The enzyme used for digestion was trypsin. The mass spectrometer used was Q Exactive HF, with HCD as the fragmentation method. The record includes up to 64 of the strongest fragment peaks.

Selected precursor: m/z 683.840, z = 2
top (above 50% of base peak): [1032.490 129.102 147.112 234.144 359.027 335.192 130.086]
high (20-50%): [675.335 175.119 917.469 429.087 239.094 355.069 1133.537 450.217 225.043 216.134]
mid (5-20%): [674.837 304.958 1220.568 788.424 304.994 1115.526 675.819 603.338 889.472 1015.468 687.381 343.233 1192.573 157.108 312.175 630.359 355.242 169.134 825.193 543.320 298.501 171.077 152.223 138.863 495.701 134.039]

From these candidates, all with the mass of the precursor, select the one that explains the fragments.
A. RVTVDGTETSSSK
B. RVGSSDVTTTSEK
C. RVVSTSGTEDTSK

Answer: C, RVVSTSGTEDTSK.

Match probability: 99%
Identified fragments: 129.102 y1-H2O, 130.086 y1-NH3, 147.112 y1, 216.134 y2-H2O, 234.144 y2, 335.192 y3, 355.242 b3, 450.217 y4, 543.320 b5, 630.359 b6, 674.837 parent-H2O^2+, 675.335 parent-NH3^2+, 687.381 b7, 788.424 b8, 889.472 a9, 917.469 b9, 1015.468 b10-NH3, 1032.490 b10, 1115.526 b11-H2O, 1133.537 b11, 1192.573 y12-H2O, 1220.568 b12